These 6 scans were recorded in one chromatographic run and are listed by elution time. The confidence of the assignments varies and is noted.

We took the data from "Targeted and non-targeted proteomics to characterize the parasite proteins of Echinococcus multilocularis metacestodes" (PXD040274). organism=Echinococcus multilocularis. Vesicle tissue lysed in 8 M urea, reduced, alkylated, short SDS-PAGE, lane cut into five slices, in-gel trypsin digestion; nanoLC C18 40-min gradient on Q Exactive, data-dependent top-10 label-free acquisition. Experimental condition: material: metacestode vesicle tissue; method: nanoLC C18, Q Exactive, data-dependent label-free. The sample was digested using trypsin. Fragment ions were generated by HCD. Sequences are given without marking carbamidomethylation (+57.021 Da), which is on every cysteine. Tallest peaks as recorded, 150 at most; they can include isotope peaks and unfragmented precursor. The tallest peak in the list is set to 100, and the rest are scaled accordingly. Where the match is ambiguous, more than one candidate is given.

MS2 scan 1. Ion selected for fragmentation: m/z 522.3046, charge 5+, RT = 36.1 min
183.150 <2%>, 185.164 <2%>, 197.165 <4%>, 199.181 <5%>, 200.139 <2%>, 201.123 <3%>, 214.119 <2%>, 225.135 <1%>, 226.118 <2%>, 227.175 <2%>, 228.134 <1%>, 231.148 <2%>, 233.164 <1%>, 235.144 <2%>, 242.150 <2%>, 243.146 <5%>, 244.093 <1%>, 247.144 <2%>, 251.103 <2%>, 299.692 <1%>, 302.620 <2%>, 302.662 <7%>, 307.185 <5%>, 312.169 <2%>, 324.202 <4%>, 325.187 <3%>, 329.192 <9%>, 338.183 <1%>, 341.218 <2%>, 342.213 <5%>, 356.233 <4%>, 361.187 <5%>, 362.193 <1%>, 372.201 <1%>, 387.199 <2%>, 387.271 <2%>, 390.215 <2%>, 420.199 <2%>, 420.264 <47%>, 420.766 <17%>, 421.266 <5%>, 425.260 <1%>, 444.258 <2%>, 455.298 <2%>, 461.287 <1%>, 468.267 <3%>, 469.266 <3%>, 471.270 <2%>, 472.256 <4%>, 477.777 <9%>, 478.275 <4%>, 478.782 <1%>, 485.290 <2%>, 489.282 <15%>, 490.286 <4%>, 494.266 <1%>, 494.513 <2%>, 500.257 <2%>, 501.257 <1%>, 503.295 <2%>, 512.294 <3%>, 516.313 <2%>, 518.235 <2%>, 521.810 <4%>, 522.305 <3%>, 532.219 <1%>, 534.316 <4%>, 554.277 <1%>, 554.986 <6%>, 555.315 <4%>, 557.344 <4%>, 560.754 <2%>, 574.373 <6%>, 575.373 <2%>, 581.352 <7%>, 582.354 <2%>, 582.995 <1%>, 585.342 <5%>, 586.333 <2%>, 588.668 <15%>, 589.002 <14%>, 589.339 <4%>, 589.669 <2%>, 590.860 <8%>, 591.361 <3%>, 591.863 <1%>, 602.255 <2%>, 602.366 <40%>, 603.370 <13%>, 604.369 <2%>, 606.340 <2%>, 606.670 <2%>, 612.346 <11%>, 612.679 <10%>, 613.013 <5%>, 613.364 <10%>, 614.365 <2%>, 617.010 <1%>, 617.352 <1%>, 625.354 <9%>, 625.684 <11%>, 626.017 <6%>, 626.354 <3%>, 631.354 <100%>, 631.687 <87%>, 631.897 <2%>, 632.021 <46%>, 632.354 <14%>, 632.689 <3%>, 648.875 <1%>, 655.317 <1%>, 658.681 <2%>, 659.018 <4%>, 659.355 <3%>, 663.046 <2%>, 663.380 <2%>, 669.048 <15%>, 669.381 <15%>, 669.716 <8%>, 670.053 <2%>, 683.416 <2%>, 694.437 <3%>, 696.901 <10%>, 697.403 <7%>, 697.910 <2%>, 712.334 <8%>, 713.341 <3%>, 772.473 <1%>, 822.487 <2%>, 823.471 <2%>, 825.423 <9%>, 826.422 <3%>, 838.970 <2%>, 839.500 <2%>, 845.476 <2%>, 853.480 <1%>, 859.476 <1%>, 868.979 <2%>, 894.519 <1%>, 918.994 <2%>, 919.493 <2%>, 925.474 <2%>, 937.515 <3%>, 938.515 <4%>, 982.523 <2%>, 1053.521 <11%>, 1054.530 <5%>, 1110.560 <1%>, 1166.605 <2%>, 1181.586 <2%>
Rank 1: KNVFIIGATNRPDIIDGAILRPGR with an M+1 precursor
Estimated probability: 98%
Bond coverage: 17 of 23
Species: Echinococcus multilocularis
Measured neutral mass: 2606.487 Da (M+1 peak)
Order not fixed by the main ion series: K1-N2, N10-R11, P12-D13, G17-A18, P22-R24
Fragment ions: 329.192 y3; 485.290 y4; 299.692 y5++; 356.233 y6++; 420.264 y8++; 477.777 y9++; 534.316 y10++; 590.860 y11++; 696.901 y13++; 554.986 y15+++; 588.668 y16+++; 612.346 y17+++; 631.354 y18+++; 669.048 y19+++; 243.146 b2; 342.213 b3; 489.282 b4; 602.366 b5; 772.473 b7; 312.169 y3-NH3; 468.267 y4-NH3; 581.352 y5-NH3; 694.437 y6-NH3; 822.487 y8-NH3; 937.515 y9-NH3; 225.135 b2-H2O; 226.118 b2-NH3; 324.202 b3-H2O; 325.187 b3-NH3; 471.270 b4-H2O; 472.256 b4-NH3; 585.342 b5-NH3; 461.287 a4; 574.373 a5; 199.181 internal II-CO; 214.119 internal NV; 227.175 internal II; 242.150 internal IGA; 244.093 internal DGA; 247.144 internal VF; 361.187 internal NVF; 372.201 internal TNR; 362.193 internal NVF iso1; 420.766 y8++ iso1; 421.266 y8++ iso2; 478.275 y9++ iso1; 490.286 b4 iso1; 555.315 y15+++ iso1; 575.373 a5 iso1; 582.354 y5-NH3 iso1; 589.002 y16+++ iso1; 589.339 y16+++ iso2; 589.669 y16+++ iso3; 591.361 y11++ iso1; 591.863 y11++ iso2; 603.370 b5 iso1; 604.369 b5 iso2; 612.679 y17+++ iso1; 613.013 y17+++ iso2; 631.687 y18+++ iso1; 632.021 y18+++ iso2; 632.354 y18+++ iso3; 669.381 y19+++ iso1; 669.716 y19+++ iso2; 670.053 y19+++ iso3; 697.403 y13++ iso1; 697.910 y13++ iso2; 938.515 y9-NH3 iso1

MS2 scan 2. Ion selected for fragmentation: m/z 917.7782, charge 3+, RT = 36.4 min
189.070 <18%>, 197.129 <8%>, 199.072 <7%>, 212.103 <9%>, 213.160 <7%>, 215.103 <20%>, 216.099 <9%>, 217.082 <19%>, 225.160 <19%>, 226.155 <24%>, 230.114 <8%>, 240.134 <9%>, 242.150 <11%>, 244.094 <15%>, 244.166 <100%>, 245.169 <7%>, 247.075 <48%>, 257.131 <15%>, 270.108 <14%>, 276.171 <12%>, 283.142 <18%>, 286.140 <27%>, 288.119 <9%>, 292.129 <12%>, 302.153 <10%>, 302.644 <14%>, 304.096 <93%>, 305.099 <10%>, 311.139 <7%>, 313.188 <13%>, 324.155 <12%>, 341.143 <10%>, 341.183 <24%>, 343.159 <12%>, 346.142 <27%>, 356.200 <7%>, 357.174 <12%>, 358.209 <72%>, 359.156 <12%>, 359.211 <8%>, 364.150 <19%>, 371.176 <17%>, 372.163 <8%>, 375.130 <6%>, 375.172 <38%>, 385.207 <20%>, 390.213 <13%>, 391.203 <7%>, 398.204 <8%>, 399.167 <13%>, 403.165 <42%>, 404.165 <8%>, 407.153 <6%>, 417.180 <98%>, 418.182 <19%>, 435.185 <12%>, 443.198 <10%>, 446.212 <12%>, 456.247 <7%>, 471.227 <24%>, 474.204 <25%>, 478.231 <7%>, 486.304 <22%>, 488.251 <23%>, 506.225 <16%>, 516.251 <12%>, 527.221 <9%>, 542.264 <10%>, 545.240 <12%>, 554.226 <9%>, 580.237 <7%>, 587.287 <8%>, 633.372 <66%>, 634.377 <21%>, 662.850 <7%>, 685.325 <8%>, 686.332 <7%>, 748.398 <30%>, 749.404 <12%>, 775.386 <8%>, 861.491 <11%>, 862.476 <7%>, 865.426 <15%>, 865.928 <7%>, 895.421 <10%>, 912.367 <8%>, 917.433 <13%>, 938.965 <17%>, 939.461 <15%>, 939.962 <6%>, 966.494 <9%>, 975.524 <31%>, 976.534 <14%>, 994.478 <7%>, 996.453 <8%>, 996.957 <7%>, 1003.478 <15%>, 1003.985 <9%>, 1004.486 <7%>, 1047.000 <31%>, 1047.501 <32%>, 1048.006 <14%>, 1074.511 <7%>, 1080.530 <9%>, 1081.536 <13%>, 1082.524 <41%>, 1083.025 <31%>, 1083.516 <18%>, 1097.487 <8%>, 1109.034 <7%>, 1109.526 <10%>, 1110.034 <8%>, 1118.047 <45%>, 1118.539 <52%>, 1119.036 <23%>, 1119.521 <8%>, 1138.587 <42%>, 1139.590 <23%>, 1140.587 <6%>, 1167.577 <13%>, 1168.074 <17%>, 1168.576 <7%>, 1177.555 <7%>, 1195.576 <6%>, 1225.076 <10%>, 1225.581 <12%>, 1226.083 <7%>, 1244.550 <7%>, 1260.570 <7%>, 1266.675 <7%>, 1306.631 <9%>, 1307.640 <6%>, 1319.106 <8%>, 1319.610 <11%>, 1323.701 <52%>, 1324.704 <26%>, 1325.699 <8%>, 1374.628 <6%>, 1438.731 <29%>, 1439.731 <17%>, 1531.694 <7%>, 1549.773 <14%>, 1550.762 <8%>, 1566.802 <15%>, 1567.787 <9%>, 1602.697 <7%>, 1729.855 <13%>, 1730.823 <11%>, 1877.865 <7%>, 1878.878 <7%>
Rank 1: IGMDVAASEFYQDGKYNLDFKNPK with an M+1 precursor
Estimated probability: 99%
Bond coverage: 21 of 23
Species: Echinococcus multilocularis
Measured neutral mass: 2750.313 Da (M+1 peak)
Order not fixed by the main ion series: G2-M3, P23-K24
Fragment ions: 244.166 y2; 358.209 y3; 486.304 y4; 633.372 y5; 748.398 y6; 861.491 y7; 975.524 y8; 1138.587 y9; 1266.675 y10; 1323.701 y11; 1438.731 y12; 1566.802 y13; 1729.855 y14; 865.426 y14++; 938.965 y15++; 1003.478 y16++; 1047.000 y17++; 1082.524 y18++; 1118.047 y19++; 1167.577 y20++; 1225.076 y21++; 1319.106 y23++; 302.153 b3; 417.180 b4; 516.251 b5; 587.287 b6; 226.155 y2-H2O; 341.183 y3-NH3; 1549.773 y13-NH3; 775.386 y13-NH3++; 994.478 y16-H2O++; 1109.034 y19-H2O++; 399.167 b4-H2O; 488.251 a5; 189.070 internal GM; 199.072 internal SE-H2O; 212.103 internal NP; 215.103 internal DV; 216.099 internal QD-CO; 217.082 internal SE; 230.114 internal AAS; 242.150 internal VAA; 244.094 internal QD; 247.075 internal MD; 270.108 internal ASE-H2O; 276.171 internal FK; 283.142 internal FY-CO; 286.140 internal DVA; 288.119 internal ASE; 292.129 internal YQ; 304.096 internal GMD; 311.139 internal FY; 343.159 internal NLD; 346.142 internal MDV; 357.174 internal DVAA; 359.156 internal AASE; 364.150 internal SEF; 390.213 internal FKN; 403.165 internal GMDV; 407.153 internal YQD; 435.185 internal ASEF; 506.225 internal YNLD; 554.226 internal FYQD; 245.169 y2 iso1; 305.099 internal GMD iso1; 359.211 y3 iso1; 404.165 internal GMDV iso1; 418.182 b4 iso1; 634.377 y5 iso1; 749.404 y6 iso1; 865.928 y14++ iso1; 939.461 y15++ iso1; 939.962 y15++ iso2; 976.534 y8 iso1; 1003.985 y16++ iso1; 1004.486 y16++ iso2; 1047.501 y17++ iso1; 1048.006 y17++ iso2; 1083.025 y18++ iso1; 1109.526 y19-H2O++ iso1; 1110.034 y19-H2O++ iso2; 1118.539 y19++ iso1; 1119.036 y19++ iso2; 1139.590 y9 iso1; 1140.587 y9 iso2; 1168.074 y20++ iso1; 1168.576 y20++ iso2; 1225.581 y21++ iso1; 1226.083 y21++ iso2; 1319.610 y23++ iso1; 1324.704 y11 iso1; 1325.699 y11 iso2; 1439.731 y12 iso1

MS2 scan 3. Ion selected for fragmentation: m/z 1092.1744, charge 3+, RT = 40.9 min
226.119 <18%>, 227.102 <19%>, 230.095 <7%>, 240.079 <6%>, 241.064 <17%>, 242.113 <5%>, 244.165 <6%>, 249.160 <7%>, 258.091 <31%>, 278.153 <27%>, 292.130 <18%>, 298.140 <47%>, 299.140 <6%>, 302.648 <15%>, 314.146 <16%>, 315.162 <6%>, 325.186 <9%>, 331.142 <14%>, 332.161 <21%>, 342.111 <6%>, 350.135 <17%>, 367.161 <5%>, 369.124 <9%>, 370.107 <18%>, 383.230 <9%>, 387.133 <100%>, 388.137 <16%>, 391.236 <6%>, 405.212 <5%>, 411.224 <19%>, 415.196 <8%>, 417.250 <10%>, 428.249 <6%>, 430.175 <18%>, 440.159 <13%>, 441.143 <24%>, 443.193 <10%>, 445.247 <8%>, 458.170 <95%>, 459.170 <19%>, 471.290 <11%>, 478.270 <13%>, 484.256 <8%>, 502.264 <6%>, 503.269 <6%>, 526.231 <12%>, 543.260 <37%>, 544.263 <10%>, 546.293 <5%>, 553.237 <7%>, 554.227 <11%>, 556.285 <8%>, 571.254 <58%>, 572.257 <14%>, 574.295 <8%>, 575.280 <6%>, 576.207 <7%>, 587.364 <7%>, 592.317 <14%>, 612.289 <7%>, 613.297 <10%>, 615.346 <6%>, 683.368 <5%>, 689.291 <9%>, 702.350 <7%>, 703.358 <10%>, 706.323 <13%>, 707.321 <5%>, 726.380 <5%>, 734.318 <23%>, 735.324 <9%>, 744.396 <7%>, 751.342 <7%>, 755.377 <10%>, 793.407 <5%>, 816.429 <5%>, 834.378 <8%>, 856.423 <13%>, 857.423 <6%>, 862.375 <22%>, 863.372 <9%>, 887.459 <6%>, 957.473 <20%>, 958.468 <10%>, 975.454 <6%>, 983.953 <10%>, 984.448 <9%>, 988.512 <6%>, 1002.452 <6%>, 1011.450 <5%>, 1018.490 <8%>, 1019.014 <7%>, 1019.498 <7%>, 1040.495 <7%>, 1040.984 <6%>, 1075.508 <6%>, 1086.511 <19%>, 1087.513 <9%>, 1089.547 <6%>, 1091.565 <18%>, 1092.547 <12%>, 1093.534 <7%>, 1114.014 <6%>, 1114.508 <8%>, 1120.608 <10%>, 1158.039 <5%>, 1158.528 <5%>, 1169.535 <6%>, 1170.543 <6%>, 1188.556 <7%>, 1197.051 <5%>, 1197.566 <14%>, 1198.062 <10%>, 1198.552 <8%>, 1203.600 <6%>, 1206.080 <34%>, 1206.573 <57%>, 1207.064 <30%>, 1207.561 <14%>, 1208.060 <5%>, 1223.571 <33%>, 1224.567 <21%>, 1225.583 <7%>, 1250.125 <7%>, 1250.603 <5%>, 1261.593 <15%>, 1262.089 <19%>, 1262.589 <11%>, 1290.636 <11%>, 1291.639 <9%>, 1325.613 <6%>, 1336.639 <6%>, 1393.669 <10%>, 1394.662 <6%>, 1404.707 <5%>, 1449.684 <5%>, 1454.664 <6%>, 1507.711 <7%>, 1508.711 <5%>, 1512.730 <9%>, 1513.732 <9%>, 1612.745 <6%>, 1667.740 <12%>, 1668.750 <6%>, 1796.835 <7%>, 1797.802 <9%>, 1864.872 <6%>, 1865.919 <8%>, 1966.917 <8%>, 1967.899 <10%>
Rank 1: CPEALYQPSFLGLECNGIHETTYNSIMK with an M+2 precursor
Estimated probability: 99%
Bond coverage: 20 of 27
Measured neutral mass: 3273.501 Da (M+2 peak)
Order not fixed by the main ion series: C1-P2, P8-F10, G12-E14, G17-I18, M27-K28
Fragment ions: 278.153 y2; 391.236 y3; 478.270 y4; 592.317 y5; 755.377 y6; 856.423 y7; 957.473 y8; 1086.511 y9; 1223.571 y10; 612.289 y10++; 1393.669 y12; 1507.711 y13; 1667.740 y14; 834.378 y14++; 983.953 y17++; 1040.495 y18++; 1206.080 y21++; 258.091 b2; 387.133 b3; 458.170 b4; 571.254 b5; 734.318 b6; 862.375 b7; 575.280 y5-NH3; 1197.566 y21-NH3++; 1261.593 y22-NH3++; 240.079 b2-H2O; 369.124 b3-H2O; 440.159 b4-H2O; 553.237 b5-H2O; 230.095 a2; 430.175 a4; 543.260 a5; 706.323 a6; 226.119 internal QP; 227.102 internal PE; 292.130 internal YQ; 298.140 internal PEA; 332.161 internal PSF; 405.212 internal LYQ; 411.224 internal PEAL; 445.247 internal PSFL; 502.264 internal LYQP; 615.346 internal PSFLGL; 702.350 internal PEALYQ; 299.140 internal PEA iso1; 388.137 b3 iso1; 459.170 b4 iso1; 503.269 internal LYQP iso1; 544.263 a5 iso1; 572.257 b5 iso1; 703.358 internal PEALYQ iso1; 707.321 a6 iso1; 735.324 b6 iso1; 857.423 y7 iso1; 863.372 b7 iso1; 958.468 y8 iso1; 984.448 y17++ iso1; 1087.513 y9 iso1; 1198.062 y21-NH3++ iso1; 1206.573 y21++ iso1; 1224.567 y10 iso1; 1262.089 y22-NH3++ iso1; 1262.589 y22-NH3++ iso2; 1394.662 y12 iso1; 1508.711 y13 iso1; 1668.750 y14 iso1

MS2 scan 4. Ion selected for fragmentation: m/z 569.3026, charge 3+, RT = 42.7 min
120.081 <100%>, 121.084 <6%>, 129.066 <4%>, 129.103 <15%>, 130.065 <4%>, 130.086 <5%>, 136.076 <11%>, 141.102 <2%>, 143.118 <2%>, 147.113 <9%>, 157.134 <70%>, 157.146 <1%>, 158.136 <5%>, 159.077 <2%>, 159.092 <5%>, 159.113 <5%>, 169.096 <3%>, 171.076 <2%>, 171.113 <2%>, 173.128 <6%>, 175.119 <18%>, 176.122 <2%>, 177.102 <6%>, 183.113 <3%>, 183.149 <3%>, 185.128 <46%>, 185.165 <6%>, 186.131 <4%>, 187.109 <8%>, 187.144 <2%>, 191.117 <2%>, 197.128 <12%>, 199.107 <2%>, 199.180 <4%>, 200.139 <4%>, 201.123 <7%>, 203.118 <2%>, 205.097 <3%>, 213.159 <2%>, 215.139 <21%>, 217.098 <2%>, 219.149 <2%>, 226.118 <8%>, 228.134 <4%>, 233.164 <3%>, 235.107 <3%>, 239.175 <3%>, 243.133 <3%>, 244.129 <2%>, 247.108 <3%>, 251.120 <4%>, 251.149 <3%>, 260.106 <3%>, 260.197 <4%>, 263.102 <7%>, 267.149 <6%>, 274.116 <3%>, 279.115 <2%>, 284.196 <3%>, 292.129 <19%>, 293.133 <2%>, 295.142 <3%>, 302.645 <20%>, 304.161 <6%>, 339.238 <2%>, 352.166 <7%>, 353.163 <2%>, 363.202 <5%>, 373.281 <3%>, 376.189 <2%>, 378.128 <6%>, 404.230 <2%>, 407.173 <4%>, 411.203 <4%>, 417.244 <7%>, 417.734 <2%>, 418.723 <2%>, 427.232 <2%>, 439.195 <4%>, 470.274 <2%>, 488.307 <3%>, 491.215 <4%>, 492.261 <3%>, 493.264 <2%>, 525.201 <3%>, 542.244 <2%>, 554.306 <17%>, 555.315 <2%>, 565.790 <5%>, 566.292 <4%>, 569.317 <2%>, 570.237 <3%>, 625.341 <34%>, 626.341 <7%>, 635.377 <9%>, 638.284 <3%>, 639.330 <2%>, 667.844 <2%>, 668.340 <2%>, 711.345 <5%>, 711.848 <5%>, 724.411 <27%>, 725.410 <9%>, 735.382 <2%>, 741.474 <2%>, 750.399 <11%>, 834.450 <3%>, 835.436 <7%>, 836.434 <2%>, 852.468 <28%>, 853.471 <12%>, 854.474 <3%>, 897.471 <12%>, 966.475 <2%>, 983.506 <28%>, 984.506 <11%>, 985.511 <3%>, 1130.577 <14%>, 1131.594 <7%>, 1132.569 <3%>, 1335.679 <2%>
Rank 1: ALVSGFFMQVAHLER with an M+1 precursor
Estimated probability: 99%
Bond coverage: 13 of 14
Species: Echinococcus multilocularis
Measured neutral mass: 1704.886 Da (M+1 peak)
Order not fixed by the main ion series: A1-L2
Fragment ions: 175.119 y1; 304.161 y2; 417.244 y3; 554.306 y4; 625.341 y5; 724.411 y6; 852.468 y7; 983.506 y8; 492.261 y8++; 1130.577 y9; 565.790 y9++; 639.330 y10++; 667.844 y11++; 711.345 y12++; 185.128 b2; 284.196 b3; 834.450 y7-H2O; 835.436 y7-NH3; 417.734 y7-H2O++; 966.475 y8-NH3; 157.134 a2; 143.118 internal VA-CO; 159.113 internal VS-CO; 169.096 internal VS-H2O; 171.113 internal VA; 177.102 internal GF-CO; 185.165 internal LV-CO; 187.109 internal VS; 200.139 internal QV-CO; 205.097 internal GF; 213.159 internal LV; 215.139 internal LE-CO; 226.118 internal VSG-H2O; 228.134 internal QV; 243.133 internal LE; 244.129 internal VSG; 251.120 internal FM-CO; 251.149 internal HL; 260.106 internal MQ; 267.149 internal FF-CO; 274.116 internal SGF-H2O; 279.115 internal FM; 292.129 internal SGF; 295.142 internal FF; 352.166 internal GFF; 407.173 internal FMQ; 439.195 internal SGFF; 120.081 immonium F; 121.084 immonium F iso1; 158.136 a2 iso1; 176.122 y1 iso1; 186.131 b2 iso1; 293.133 internal SGF iso1; 555.315 y4 iso1; 566.292 y9++ iso1; 626.341 y5 iso1; 668.340 y11++ iso1; 711.848 y12++ iso1; 725.410 y6 iso1; 836.434 y7-NH3 iso1; 853.471 y7 iso1; 854.474 y7 iso2; 984.506 y8 iso1; 985.511 y8 iso2

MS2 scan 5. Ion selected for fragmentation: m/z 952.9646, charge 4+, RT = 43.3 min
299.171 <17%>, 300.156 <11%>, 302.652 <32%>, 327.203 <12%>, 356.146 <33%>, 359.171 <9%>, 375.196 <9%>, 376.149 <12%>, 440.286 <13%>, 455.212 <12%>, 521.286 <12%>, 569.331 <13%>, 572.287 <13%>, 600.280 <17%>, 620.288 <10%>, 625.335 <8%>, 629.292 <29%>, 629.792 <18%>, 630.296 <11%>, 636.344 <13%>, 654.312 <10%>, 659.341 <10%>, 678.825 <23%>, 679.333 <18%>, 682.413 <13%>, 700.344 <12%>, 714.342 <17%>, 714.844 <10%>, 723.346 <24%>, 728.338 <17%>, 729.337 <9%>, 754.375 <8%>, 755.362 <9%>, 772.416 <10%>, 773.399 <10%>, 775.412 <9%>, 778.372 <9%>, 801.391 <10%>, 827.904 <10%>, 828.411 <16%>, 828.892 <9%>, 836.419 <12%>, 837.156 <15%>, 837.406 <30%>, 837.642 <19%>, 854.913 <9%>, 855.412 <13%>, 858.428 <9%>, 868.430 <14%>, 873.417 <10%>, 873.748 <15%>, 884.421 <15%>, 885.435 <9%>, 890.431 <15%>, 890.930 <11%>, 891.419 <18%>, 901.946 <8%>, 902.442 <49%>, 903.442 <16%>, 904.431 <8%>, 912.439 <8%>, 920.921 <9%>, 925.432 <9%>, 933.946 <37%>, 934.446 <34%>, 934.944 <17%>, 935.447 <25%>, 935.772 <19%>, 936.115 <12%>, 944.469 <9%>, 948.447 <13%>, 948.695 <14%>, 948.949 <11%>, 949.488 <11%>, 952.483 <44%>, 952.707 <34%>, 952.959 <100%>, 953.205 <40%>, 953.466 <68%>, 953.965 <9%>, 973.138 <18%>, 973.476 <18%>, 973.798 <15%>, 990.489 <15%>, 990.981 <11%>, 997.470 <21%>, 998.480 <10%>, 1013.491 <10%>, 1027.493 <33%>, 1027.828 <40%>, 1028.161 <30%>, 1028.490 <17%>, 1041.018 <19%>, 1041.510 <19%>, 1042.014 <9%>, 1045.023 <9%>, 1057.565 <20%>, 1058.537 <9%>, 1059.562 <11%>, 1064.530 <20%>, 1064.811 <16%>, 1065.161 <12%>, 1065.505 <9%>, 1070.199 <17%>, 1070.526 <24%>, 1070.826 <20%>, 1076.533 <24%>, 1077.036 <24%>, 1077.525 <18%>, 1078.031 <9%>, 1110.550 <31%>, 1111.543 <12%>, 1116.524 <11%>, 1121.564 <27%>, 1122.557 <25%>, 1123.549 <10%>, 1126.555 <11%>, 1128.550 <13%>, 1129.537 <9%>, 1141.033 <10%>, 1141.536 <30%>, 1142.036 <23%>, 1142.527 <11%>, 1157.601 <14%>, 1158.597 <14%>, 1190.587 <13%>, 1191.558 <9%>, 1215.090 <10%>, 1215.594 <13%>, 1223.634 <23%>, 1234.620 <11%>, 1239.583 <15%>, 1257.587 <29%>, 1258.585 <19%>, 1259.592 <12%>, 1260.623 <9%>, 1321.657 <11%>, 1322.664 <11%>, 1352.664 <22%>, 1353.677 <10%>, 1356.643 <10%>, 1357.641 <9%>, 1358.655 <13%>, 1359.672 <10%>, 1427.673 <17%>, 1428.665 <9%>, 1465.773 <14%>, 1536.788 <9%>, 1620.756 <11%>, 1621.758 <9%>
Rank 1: EMSRPVTTPEEVAQVATISANGDTSIGDLISDAM[Oxidation]KR with an M+3 precursor
Estimated probability: 75%
Not ruled out: EMSRPVTTPEEVAQ[Deamidated]VATISANGDTSIGDLISDAM[Oxidation]KR with an M+2 precursor (prob. 15%)
Species: Echinococcus multilocularis
Measured neutral mass: 3807.829 Da (M+3 peak)
Fragment ions (best match): 521.286 y4; 723.346 y6; 836.419 y7; 1064.530 y9; 1121.564 y10; 1321.657 y12; 854.913 y16++; 890.431 y17++; 933.946 y18++; 990.489 y19++; 1041.018 y20++; 1076.533 y21++; 700.344 b6; 801.391 b7; 902.442 b8; 1128.550 b10; 1257.587 b11; 629.292 b11++; 1356.643 b12; 678.825 b12++; 1427.673 b13; 714.342 b13++; 778.372 b14++; 827.904 b15++; 1057.565 y10-CH4SO; 858.428 y17-CH4SO++; 901.946 y18-CH4SO++; 925.432 y18-NH3++; 884.421 b8-H2O; 1239.583 b11-H2O; 620.288 b11-H2O++; 773.399 a7; 299.171 internal VAQ; 300.156 internal TTP; 356.146 internal PEE; 455.212 internal PEEV; 654.312 internal PEEVAQ; 629.792 b11++ iso1; 630.296 b11++ iso2; 679.333 b12++ iso1; 714.844 b13++ iso1; 828.411 b15++ iso1; 855.412 y16++ iso1; 890.930 y17++ iso1; 903.442 b8 iso1; 934.446 y18++ iso1; 934.944 y18++ iso2; 935.447 y18++ iso3; 1077.036 y21++ iso1; 1258.585 b11 iso1; 1259.592 b11 iso2; 1322.664 y12 iso1; 1357.641 b12 iso1; 1358.655 b12 iso2; 1428.665 b13 iso1

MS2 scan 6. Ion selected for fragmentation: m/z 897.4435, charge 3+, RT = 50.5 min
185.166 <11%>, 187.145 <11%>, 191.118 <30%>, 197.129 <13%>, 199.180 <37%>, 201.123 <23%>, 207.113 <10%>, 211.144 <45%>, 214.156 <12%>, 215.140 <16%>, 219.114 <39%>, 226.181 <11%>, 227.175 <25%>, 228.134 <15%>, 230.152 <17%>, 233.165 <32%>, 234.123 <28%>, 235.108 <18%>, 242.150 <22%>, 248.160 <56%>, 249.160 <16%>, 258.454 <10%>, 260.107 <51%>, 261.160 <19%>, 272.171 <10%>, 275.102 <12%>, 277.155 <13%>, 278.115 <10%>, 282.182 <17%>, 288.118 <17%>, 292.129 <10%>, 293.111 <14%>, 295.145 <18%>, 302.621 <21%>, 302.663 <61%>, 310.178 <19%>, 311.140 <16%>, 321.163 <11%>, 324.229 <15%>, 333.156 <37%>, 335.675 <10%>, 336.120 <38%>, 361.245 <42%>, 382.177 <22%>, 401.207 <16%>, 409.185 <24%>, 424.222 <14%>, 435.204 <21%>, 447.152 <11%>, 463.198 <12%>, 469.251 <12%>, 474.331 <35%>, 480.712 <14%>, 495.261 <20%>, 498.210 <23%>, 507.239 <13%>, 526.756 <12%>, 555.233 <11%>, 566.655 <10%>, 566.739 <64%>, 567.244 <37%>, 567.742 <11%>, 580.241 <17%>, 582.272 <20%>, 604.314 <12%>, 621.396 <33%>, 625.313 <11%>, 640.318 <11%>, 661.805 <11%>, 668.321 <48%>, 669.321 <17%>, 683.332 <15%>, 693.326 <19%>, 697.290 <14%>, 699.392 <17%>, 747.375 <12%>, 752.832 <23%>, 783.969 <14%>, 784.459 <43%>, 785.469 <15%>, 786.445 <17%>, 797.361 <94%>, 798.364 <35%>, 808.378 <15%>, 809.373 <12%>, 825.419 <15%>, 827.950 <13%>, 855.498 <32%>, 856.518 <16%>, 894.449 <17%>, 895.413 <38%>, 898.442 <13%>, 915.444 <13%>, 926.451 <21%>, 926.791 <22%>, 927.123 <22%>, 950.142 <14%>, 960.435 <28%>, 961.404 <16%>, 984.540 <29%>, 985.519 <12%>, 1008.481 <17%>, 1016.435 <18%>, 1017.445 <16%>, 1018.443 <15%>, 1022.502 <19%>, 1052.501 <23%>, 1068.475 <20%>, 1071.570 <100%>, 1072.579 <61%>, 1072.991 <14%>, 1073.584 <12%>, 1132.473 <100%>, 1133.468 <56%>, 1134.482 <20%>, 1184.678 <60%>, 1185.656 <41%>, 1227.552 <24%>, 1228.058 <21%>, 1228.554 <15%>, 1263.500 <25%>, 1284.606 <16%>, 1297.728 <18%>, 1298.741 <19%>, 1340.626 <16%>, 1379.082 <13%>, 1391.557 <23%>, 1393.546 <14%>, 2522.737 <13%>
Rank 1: M[Oxidation]VHNGIEYGDMQLISEAYFLLTK with an M+2 precursor
Estimated probability: 99%
Bond coverage: 17 of 22
Species: Echinococcus multilocularis
Measured neutral mass: 2689.309 Da (M+2 peak)
Order not fixed by the main ion series: M1-N4, G9-D10, T22-K23
Fragment ions: 248.160 y2; 361.245 y3; 474.331 y4; 621.396 y5; 784.459 y6; 855.498 y7; 984.540 y8; 1071.570 y9; 1297.728 y11; 498.210 b4; 555.233 b5; 278.115 b5++; 668.321 b6; 797.361 b7; 960.435 b8; 480.712 b8++; 1132.473 b10; 566.739 b10++; 1263.500 b11; 1391.557 b12; 752.832 b13++; 230.152 y2-H2O; 1068.475 b10-CH4SO; 219.114 a2; 640.318 a6; 288.118 internal SEA; 336.120 internal YGD; 382.177 internal AYF; 424.222 internal YFL; 495.261 internal AYFL; 567.244 b10++ iso1; 567.742 b10++ iso2; 669.321 b6 iso1; 785.469 y6 iso1; 798.364 b7 iso1; 1072.579 y9 iso1; 1073.584 y9 iso2; 1133.468 b10 iso1; 1298.741 y11 iso1